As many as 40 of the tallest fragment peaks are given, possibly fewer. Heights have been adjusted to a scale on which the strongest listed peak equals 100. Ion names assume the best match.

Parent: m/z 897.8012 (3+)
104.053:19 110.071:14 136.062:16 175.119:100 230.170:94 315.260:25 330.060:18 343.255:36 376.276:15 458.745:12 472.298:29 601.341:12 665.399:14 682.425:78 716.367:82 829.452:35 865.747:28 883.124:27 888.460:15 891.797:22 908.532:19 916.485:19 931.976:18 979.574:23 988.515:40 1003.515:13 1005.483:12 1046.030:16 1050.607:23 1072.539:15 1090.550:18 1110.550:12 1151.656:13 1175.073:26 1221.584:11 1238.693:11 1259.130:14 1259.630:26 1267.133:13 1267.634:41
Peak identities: [(175.12, "y1 +R"), (682.43, "y6"), (888.46, "y17++"), (931.98, "y18++ +S"), (988.52, "y19++ +I"), (1046.03, "y20++ +D"), (1110.55, "y21++ +E"), (1175.07, "y22++ +E"), (343.26, "b1 +[TMT6plex]-L"), (472.30, "b2 +E"), (601.34, "b3 +E"), (716.37, "b4 +D"), (829.45, "b5 +I"), (916.49, "b6 +S"), (1003.52, "b7 +S"), (1090.55, "b8 +S"), (1221.58, "b9 +M"), (1005.48, "b17++"), (1259.13, "b22++"), (665.40, "y6-NH3"), (908.53, "y8-NH3"), (979.57, "y9-NH3"), (1050.61, "y10-NH3"), (1151.66, "y11-NH3"), (1238.69, "y12-NH3"), (1072.54, "b8-H2O"), (315.26, "a1"), (891.80, "prec-H2O+++"), (104.05, "imm(M)"), (230.17, "cleaved tag"), (1259.63, "b22++ isotope")]
First choice: [TMT6plex]-LEEDISSSMTNSTAASRPPVTLR - 99%
Modified residues: a TMT 6/10/11-plex tag on the N-terminus; Molecular formula: C109[13C]4H192N31[15N]O41S; Monoisotopic mass: 2690.3748 Da; Share of listed intensity explained: 83%; Bonds covered: 11 of 22; Protein match: Poly(rC) binding protein 2 (Pcbp2, A0A8I6AP00); Position in protein: 79-101; Order not shown by the fragments: T10-R17, P18-L22

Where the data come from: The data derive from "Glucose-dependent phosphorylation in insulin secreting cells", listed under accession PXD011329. Taxonomy: Rattus norvegicus. Recorded for this sample: strain: INS-1E; material: cell lysate; medium: Krebs-Ringer bicarbonate HEPES buffer; extract: TiO2 phosphopeptide-enriched; multiplexed conditions: high glucose 16.7 mM and low glucose 2.5 mM at 5, 30 and 60 min. The protease here was trypsin. The data come from LTQ Orbitrap Elite.